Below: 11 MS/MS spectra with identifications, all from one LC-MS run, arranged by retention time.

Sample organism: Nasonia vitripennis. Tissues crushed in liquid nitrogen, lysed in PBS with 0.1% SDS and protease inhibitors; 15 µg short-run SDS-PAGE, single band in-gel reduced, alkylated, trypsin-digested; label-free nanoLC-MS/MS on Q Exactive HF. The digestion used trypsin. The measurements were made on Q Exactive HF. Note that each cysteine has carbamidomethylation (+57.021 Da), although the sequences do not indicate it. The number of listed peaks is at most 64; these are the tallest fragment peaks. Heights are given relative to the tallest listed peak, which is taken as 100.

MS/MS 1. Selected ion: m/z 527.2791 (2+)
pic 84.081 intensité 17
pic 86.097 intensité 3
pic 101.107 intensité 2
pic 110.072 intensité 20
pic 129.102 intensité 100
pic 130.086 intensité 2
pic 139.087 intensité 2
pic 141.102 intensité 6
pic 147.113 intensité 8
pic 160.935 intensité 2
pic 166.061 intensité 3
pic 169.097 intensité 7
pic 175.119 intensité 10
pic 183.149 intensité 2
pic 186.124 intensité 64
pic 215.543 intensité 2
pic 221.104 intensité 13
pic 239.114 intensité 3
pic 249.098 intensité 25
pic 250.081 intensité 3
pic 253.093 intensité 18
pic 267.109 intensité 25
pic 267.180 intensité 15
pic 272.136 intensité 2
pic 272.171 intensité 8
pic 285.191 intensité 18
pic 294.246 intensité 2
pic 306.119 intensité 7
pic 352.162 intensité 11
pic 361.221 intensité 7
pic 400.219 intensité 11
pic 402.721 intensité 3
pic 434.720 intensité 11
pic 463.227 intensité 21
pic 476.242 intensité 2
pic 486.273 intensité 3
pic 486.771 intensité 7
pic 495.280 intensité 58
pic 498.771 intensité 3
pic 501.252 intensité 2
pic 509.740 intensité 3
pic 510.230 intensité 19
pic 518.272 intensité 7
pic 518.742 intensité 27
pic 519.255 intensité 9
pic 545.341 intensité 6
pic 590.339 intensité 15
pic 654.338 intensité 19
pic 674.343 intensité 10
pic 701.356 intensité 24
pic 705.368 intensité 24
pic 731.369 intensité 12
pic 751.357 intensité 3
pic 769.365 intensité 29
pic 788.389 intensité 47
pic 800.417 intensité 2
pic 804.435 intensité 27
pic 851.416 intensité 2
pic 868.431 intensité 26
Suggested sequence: GKVDGM(+15.99)RFK 0.99
Interpreted peaks: immonium K-17 84.08, immonium K 101.11, y1-18 129.10, y1-17 130.09, y1 147.11, b2-17 169.10, b2 186.12, b3-18 267.18, b3 285.19, b4 400.22, y7-64^2+ 402.72, y7^2+ 434.72, precursor-64^2+ 495.28, y8^2+ 498.77, precursor-18^2+ 518.27, y5-64 590.34, y5 654.34, y6-64 705.37, y6-18 751.36, y6 769.37, y7-64 804.44, y7 868.43
Likely also present: EHGGPTDSVR, 2+, precursor 527.75. Ions: y1 175.12, b2 267.11, y3 361.22, y6 674.34, y7 731.37, y8 788.39

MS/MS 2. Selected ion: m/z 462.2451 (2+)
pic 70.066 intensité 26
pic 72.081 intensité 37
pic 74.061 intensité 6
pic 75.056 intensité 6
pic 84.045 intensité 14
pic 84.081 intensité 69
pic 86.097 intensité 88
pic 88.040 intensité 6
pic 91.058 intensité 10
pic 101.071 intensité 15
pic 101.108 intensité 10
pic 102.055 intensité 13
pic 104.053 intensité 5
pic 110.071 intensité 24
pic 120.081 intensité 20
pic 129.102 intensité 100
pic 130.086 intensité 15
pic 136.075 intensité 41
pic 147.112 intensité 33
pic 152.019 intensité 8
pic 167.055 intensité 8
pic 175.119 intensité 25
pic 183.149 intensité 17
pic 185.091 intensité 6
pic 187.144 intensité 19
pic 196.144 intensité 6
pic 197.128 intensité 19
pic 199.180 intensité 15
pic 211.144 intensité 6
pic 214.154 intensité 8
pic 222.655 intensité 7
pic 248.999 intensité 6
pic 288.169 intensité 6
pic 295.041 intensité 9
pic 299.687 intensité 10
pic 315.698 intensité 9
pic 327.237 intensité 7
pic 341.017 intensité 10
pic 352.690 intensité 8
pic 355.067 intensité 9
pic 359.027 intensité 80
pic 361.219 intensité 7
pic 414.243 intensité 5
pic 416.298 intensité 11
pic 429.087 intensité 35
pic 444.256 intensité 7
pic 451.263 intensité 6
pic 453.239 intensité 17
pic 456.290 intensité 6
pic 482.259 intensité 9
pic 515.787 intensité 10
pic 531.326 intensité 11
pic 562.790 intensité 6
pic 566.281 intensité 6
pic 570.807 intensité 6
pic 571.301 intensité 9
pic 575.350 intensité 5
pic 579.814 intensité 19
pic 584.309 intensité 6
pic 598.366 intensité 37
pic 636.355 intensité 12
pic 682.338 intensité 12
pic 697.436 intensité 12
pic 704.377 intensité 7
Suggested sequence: QIAEATYK 0.90
Taxon: Nasonia vitripennis
Interpreted peaks: immonium T 74.06, immonium E-18 84.05, immonium K-17 84.08, immonium L/I 86.10, a1 101.07, immonium K 101.11, immonium E 102.06, y1-18 129.10, y1-17 130.09, immonium Y 136.08, y1 147.11, a2 214.15, precursor-18^2+ 453.24, y4 482.26, y6 682.34

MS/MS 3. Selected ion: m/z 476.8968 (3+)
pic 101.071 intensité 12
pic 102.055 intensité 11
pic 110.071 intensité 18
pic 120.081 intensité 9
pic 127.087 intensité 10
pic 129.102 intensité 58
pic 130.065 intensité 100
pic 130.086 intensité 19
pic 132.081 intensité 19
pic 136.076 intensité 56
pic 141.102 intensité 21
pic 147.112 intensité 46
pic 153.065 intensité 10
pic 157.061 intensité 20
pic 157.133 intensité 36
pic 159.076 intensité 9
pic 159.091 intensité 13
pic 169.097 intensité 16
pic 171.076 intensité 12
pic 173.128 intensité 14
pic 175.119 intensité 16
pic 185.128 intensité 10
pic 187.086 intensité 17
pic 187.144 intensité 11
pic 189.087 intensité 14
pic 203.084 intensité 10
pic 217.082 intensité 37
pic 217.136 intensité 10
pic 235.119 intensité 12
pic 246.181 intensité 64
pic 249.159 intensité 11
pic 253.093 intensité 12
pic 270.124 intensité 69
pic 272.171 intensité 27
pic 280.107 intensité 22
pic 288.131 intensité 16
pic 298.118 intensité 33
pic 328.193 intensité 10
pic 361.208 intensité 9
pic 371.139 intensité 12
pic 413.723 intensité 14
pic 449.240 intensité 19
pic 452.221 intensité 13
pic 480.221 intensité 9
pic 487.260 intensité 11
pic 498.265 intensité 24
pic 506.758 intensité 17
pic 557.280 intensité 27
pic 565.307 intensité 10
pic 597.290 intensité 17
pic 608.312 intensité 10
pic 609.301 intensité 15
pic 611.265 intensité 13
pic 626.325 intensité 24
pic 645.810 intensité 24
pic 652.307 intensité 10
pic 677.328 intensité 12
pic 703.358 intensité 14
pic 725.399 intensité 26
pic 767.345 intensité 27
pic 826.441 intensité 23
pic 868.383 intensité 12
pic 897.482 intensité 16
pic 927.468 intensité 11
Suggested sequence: EWTDATVQHDVK 0.99
Taxon: Nasonia vitripennis
Interpreted peaks: immonium Q 101.07, a1 102.06, immonium H 110.07, y1-18 129.10, y1-17 130.09, y1 147.11, immonium W 159.09, y2 246.18, a2 288.13, b2-18 298.12, y3 361.21, y7^2+ 413.72, y8^2+ 449.24, int(VQHD) 480.22, y4 498.27, y9^2+ 506.76, y10^2+ 557.28, y5-18 608.31, y5-17 609.30, y5 626.33, y6 725.40, y7 826.44, y8 897.48

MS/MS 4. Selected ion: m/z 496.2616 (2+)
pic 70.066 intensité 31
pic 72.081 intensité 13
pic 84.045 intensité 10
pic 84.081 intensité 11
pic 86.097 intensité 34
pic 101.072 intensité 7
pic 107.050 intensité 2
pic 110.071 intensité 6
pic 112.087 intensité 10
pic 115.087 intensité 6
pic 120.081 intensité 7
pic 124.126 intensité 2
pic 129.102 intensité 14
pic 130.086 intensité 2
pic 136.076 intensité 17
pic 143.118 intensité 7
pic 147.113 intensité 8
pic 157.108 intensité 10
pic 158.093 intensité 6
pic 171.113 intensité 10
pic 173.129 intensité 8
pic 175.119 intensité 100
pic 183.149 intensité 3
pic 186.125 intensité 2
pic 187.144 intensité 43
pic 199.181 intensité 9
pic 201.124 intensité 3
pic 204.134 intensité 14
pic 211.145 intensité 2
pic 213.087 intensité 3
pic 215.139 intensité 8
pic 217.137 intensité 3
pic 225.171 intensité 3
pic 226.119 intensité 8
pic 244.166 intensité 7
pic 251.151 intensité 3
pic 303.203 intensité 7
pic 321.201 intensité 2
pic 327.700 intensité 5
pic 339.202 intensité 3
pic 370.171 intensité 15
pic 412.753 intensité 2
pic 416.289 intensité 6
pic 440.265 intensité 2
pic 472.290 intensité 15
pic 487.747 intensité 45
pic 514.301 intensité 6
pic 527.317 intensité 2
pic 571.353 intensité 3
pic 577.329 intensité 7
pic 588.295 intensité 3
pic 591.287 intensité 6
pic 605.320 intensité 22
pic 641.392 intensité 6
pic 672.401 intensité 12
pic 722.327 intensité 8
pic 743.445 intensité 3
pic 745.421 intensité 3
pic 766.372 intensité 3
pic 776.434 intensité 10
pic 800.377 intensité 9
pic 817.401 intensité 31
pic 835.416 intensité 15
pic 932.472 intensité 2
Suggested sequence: RLMGFPDR 0.99
Taxon: Nasonia vitripennis
Interpreted peaks: immonium P 70.07, immonium L/I 86.10, immonium R-17 112.09, immonium F 120.08, y1-18 157.11, y1-17 158.09, y1 175.12, int(PD) 213.09, y3-17 370.17, precursor-17^2+ 487.75, a5 577.33, b5-17 588.30, y5 591.29, b5 605.32, y6 722.33, b7-17 800.38, b7 817.40, y7 835.42

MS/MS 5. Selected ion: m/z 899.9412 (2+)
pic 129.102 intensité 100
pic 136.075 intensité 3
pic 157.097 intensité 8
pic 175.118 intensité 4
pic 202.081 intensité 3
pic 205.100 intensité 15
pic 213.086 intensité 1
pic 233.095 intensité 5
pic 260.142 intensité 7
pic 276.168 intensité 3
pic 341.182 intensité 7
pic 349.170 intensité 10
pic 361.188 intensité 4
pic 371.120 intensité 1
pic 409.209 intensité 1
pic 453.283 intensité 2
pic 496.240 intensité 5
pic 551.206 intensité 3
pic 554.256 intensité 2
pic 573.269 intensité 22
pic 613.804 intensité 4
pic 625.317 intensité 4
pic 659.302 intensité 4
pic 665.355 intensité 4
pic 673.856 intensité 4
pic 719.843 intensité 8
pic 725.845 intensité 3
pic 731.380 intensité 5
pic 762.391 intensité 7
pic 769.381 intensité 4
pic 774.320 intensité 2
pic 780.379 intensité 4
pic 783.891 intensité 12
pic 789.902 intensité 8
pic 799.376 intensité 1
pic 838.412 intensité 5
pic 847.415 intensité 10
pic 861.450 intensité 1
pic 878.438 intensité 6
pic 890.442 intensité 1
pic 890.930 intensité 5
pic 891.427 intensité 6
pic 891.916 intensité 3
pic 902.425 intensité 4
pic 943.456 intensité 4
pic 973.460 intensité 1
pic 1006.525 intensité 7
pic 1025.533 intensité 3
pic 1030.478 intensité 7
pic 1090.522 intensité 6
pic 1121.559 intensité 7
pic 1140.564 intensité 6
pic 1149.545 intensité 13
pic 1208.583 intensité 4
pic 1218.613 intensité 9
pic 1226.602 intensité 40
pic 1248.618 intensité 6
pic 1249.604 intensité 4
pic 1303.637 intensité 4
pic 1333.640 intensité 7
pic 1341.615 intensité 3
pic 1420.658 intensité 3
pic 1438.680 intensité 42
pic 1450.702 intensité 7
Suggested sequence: TMKPDPVGAKDYFKDS 0.99
Taxon: Nasonia vitripennis
Interpreted peaks: int(VG-28) 129.10, immonium Y 136.08, int(VG) 157.10, a2 205.10, int(PD) 213.09, b2 233.10, int(MK) 260.14, int(FK) 276.17, int(KPD) 341.18, y3 349.17, b3 361.19, int(PDPV) 409.21, int(PVGAK) 453.28, y4 496.24, int(KDYF) 554.26, b5 573.27, y11^2+ 613.80, y5 659.30, y13^2+ 719.84, b13^2+ 725.85, b7 769.38, y6 774.32, y14^2+ 783.89, b14^2+ 789.90, b15-18^2+ 838.41, b15^2+ 847.42, precursor-18^2+ 890.93, precursor-17^2+ 891.43, y7 902.43, y8 973.46, b10 1025.53, y9 1030.48, b11 1140.56, y11-18 1208.58, y11 1226.60, b12 1303.64, y12 1341.62, y13-18 1420.66, y13 1438.68, b13 1450.70
Likely also present: SNEGYVGCAVHSTVYR, 2+, precursor 899.91. Ions: y1 175.12, b2 202.08, b5 551.21, y6 762.39, y7 861.45, y10 1149.55, y11 1248.62

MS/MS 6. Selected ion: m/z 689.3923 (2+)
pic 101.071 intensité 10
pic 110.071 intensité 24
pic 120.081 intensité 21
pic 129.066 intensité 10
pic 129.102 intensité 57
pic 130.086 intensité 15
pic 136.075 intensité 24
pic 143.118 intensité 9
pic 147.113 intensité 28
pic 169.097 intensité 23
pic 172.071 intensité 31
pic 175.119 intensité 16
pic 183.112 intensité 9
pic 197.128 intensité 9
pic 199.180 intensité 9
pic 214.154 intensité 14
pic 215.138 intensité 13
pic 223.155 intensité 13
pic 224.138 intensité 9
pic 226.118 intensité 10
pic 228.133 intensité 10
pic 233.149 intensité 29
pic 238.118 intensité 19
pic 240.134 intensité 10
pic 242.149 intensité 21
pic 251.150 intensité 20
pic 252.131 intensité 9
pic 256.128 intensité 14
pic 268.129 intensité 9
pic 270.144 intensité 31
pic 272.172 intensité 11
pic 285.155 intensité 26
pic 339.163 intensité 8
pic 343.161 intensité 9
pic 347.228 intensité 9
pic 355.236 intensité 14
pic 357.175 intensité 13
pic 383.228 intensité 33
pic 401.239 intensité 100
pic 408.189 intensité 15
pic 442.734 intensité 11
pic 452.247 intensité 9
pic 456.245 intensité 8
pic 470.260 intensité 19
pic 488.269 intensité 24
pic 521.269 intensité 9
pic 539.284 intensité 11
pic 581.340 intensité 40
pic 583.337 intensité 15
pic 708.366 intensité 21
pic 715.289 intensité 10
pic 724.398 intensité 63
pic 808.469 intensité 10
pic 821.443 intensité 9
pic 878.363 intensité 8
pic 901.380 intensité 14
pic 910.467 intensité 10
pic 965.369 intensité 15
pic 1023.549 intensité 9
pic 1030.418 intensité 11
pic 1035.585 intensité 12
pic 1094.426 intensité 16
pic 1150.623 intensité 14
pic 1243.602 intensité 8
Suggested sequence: QLIIADPPAQSPK 0.90
Taxon: Nasonia vitripennis
Interpreted peaks: a1 101.07, y1-18 129.10, y1-17 130.09, y1 147.11, a2 214.15, b2-18 224.14, b2 242.15, b3 355.24, y7 724.40, y9 910.47, y10 1023.55
Likely also present: GAVDGGLNIPHSLK, 2+, precursor 689.38. Ions: b2 129.07, b3 228.13, b4 343.16, y3 347.23, y5 581.34, y7 808.47, y11 1150.62

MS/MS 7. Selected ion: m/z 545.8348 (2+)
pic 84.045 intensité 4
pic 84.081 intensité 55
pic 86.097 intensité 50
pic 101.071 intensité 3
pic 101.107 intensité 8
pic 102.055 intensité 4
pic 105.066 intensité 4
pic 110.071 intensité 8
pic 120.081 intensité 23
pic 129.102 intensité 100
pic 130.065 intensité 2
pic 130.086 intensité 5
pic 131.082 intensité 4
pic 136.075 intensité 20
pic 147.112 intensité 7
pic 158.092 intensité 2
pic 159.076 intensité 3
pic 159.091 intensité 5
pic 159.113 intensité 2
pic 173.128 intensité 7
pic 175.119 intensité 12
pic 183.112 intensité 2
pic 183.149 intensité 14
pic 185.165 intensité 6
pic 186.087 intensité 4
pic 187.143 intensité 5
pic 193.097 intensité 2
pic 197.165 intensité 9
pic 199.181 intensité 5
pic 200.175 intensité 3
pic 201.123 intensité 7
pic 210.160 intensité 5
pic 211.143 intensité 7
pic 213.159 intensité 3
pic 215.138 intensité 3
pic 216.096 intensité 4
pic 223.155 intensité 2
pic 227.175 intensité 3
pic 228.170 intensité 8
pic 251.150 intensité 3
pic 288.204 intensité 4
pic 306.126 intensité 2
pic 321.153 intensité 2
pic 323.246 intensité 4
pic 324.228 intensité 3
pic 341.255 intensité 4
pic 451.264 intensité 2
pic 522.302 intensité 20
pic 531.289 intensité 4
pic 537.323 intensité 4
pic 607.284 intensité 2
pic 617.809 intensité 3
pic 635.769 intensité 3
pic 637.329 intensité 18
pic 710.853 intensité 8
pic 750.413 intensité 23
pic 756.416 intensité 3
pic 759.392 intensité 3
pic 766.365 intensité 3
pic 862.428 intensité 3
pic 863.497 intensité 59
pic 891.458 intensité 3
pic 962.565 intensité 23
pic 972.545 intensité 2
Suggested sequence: KVLLDALYR 0.99
Taxon: Nasonia vitripennis
Interpreted peaks: immonium K-17 84.08, immonium L/I 86.10, a1 101.11, immonium Y 136.08, y1-17 158.09, y1 175.12, int(VL-28) 185.17, int(LL-28) 199.18, a2 200.18, b2-18 210.16, b2-17 211.14, int(VL) 213.16, int(LL) 227.18, b2 228.17, y2-17 321.15, b3-18 323.25, b3-17 324.23, b3 341.26, y3 451.26, y4 522.30, precursor-17^2+ 537.32, y5 637.33, y6 750.41, y7 863.50, y8 962.57

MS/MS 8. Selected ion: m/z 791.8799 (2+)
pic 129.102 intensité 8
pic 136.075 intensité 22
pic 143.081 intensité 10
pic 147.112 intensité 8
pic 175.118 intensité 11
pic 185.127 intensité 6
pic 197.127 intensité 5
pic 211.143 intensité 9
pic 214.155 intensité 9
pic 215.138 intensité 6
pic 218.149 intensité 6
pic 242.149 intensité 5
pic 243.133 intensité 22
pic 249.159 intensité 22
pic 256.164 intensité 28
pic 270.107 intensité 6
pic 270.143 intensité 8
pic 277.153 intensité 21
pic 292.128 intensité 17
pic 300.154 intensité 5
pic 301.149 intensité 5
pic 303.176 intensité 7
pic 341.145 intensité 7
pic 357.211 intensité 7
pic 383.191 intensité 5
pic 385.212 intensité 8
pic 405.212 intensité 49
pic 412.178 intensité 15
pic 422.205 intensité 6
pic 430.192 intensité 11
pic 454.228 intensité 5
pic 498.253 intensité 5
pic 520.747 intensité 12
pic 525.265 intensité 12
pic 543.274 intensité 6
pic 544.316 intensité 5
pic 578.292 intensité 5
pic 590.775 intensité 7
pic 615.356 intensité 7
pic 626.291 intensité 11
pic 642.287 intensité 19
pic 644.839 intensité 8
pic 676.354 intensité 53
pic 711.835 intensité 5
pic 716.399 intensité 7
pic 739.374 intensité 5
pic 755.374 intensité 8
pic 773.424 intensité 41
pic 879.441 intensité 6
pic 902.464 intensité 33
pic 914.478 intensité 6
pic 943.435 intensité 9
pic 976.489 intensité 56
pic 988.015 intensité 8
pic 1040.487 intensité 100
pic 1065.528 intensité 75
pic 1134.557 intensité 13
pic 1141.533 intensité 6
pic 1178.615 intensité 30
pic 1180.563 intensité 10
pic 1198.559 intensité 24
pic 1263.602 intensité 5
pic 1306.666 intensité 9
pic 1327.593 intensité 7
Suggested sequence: AALEGTPGMIGYGM(+15.99)AK 0.90
Taxon: Nasonia vitripennis
Interpreted peaks: y1-18 129.10, immonium Y 136.08, b2 143.08, y1 147.11, y2 218.15, b3 256.16, int(LEG) 300.15, y4 422.21, y10^2+ 520.75, b6-18 525.27, b6 543.27, y6-64 578.29, y12-18^2+ 590.78, y6 642.29, y14-18^2+ 711.84, y7 755.37, y9-64 879.44, y9 943.44, y10-64 976.49, y10 1040.49, y12-64 1134.56, y11 1141.53, y12 1198.56, y13-64 1263.60, y13 1327.59
Likely also present: IYQIYEGTAQIQR, 2+, precursor 791.92. Ions: y1 175.12, b2 277.15, y2 303.18, b3 405.21, y4 544.32, y5 615.36, y6 716.40, y7 773.42, y8 902.46, y9 1065.53, y10 1178.62, y11 1306.67

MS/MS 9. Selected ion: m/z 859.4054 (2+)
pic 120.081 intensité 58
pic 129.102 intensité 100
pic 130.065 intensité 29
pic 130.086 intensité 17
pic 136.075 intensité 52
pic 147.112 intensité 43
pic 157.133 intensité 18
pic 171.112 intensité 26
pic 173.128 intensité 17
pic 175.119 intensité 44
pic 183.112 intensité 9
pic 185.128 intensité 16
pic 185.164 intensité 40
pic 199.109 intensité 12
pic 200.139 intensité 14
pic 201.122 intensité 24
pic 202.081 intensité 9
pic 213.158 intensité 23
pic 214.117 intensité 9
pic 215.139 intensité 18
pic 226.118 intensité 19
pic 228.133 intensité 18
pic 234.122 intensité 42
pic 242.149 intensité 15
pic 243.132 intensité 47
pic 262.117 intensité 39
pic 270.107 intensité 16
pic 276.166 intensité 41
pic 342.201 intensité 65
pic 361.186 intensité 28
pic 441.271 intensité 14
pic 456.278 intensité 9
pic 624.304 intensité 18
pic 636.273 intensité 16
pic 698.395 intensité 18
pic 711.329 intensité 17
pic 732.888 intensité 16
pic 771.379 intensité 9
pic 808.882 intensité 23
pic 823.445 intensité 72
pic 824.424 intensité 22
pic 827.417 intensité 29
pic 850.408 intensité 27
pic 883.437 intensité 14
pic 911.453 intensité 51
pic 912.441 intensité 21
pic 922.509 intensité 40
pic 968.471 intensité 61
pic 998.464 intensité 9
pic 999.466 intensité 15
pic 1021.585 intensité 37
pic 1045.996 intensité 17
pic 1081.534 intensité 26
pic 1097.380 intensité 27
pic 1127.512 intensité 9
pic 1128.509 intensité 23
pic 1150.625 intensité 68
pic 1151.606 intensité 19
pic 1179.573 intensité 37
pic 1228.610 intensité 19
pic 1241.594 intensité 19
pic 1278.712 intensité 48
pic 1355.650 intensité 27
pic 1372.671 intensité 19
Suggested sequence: TPM(+15.99)GSFLGSLSSMSATK 0.90
Taxon: Nasonia vitripennis
Interpreted peaks: immonium F 120.08, y1-18 129.10, y1-17 130.09, y1 147.11, a2 171.11, b2 199.11, y6 624.30, y7 711.33, y16^2+ 808.88, y8 824.42, precursor-18^2+ 850.41, y9 911.45, y10 968.47, y11 1081.53, y12 1228.61, y14-17 1355.65, y14 1372.67
Likely also present: NFVNIEDLENWHGK, 2+, precursor 857.91. Ions: b2 262.12, b3 361.19, y7 883.44, y8 998.46, y9 1127.51

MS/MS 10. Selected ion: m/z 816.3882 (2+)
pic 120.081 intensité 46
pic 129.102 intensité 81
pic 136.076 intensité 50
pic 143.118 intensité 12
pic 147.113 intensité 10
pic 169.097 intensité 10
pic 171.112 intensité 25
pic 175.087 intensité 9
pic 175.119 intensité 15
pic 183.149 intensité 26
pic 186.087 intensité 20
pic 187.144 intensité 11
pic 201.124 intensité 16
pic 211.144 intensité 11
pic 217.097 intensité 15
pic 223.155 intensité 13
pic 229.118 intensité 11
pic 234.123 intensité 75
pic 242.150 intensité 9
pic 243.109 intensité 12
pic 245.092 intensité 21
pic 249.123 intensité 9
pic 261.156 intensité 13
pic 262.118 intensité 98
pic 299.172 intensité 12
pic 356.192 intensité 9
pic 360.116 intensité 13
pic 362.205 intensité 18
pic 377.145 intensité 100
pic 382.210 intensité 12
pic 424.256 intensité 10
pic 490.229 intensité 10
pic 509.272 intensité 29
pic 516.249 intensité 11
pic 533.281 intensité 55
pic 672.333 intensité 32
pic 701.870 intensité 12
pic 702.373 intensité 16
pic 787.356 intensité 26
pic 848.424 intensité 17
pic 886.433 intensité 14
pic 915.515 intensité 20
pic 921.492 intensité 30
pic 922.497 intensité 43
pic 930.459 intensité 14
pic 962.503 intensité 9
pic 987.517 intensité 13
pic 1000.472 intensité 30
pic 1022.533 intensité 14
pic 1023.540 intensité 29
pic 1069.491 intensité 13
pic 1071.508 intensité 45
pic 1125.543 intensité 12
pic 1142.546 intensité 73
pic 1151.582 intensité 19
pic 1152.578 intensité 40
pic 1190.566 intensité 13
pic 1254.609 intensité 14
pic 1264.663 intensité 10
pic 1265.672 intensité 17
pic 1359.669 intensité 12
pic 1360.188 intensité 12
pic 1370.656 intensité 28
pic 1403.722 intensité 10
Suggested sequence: NFDIAANVDYFTNK 0.99
Interpreted peaks: immonium F 120.08, y1-18 129.10, immonium Y 136.08, y1 147.11, int(AN) 186.09, int(DI-28) 201.12, int(DI) 229.12, a2 234.12, b2-17 245.09, int(FT) 249.12, y2 261.16, b2 262.12, int(AANV) 356.19, b3-17 360.12, y3 362.21, b3 377.15, b4 490.23, y4 509.27, y5 672.33, y6 787.36, y7 886.43, y8 1000.47, y9 1071.51, y10 1142.55, y12 1370.66

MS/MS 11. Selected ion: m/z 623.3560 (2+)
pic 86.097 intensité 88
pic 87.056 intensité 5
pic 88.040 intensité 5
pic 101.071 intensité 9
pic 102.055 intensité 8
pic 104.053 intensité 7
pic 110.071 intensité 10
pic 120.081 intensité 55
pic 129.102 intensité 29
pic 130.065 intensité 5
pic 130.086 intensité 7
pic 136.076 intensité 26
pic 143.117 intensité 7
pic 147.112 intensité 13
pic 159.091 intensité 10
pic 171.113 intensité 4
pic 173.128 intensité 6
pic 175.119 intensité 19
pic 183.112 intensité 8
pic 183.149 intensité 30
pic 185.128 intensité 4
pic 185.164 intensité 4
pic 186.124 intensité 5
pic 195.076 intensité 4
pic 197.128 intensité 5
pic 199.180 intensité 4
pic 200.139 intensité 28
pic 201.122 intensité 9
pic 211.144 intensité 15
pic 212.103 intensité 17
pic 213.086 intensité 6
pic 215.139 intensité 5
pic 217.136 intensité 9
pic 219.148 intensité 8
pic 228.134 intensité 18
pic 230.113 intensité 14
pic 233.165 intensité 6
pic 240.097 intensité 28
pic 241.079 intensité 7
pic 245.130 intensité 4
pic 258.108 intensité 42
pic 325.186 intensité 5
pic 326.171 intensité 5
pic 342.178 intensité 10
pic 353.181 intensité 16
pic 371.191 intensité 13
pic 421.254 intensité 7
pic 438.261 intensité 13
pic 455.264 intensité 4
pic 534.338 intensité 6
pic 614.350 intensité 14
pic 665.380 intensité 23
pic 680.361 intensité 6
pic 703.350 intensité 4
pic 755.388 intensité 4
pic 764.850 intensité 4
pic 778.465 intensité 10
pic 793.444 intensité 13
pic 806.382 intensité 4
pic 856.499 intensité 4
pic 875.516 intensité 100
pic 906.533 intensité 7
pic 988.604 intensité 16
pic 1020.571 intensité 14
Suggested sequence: QEIPIMIVFR 0.99
Interpreted peaks: immonium L/I 86.10, a1 101.07, immonium E 102.06, immonium M 104.05, immonium F 120.08, y1 175.12, int(IP-28) 183.15, int(IP) 211.14, int(IM-28) 217.14, a2 230.11, b2-18 240.10, b2-17 241.08, int(IM) 245.13, b2 258.11, b3-18 353.18, b3 371.19, y3 421.25, y7^2+ 438.26, int(IPIM) 455.26, y4 534.34, precursor-18^2+ 614.35, y5 665.38, y6 778.47, y7 875.52, y8 988.60
Likely also present: NLNILDLASFK, 2+, precursor 624.35. Ions: y1 147.11, b2 228.13, b3 342.18, y6 680.36, y7 793.44, y8 906.53, y9 1020.57